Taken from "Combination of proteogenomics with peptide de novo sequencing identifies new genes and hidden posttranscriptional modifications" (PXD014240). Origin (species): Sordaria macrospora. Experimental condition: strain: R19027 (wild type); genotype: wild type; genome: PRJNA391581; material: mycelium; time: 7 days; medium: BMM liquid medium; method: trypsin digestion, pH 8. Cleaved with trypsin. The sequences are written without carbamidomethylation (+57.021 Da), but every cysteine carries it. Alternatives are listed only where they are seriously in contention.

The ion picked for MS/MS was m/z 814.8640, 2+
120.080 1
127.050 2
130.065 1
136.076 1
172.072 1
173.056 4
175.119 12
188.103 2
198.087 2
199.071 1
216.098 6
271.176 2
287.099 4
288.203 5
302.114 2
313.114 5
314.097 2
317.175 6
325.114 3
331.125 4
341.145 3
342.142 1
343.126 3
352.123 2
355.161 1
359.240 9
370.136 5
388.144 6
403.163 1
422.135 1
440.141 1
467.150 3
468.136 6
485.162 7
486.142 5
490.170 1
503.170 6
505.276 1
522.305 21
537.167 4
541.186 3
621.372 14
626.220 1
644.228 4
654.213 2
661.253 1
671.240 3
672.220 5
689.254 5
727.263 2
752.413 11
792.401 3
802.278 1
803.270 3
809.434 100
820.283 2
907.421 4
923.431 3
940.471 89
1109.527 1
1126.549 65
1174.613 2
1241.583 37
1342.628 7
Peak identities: 175.119 y1 | 288.203 y2 | 359.240 y3 | 522.305 y4 | 621.372 y5 | 752.413 y6 | 809.434 y7 | 940.471 y8 | 1126.549 y9 | 1241.583 y10 | 1342.628 y11 | 173.056 b2 | 287.099 b3 | 388.144 b4 | 503.170 b5 | 689.254 b6 | 820.283 b7 | 271.176 y2-NH3 | 505.276 y4-NH3 | 792.401 y7-NH3 | 1109.527 y9-NH3 | 370.136 b4-H2O | 485.162 b5-H2O | 486.142 b5-NH3 | 671.240 b6-H2O | 672.220 b6-NH3 | 802.278 b7-H2O | 803.270 b7-NH3 | 661.253 a6 | 188.103 NT-CO internal | 198.087 NT-H2O internal | 216.098 NT internal | 302.114 DW internal | 313.114 DNT-H2O internal | 331.125 DNT internal | 403.163 TDW internal | 136.076 Y immonium
Top candidate: GDNTDWMGMVYALR
Reliability: 99%
Molecular formula: C70H105N19O22S2 | Theoretical neutral mass: 1627.7123 Da | Bond coverage: 12 of 13 | Protein match: Pentafunctional AROM polypeptide (SMACR_02366, A0A8S8ZL03) | Observed mass: 1627.713 Da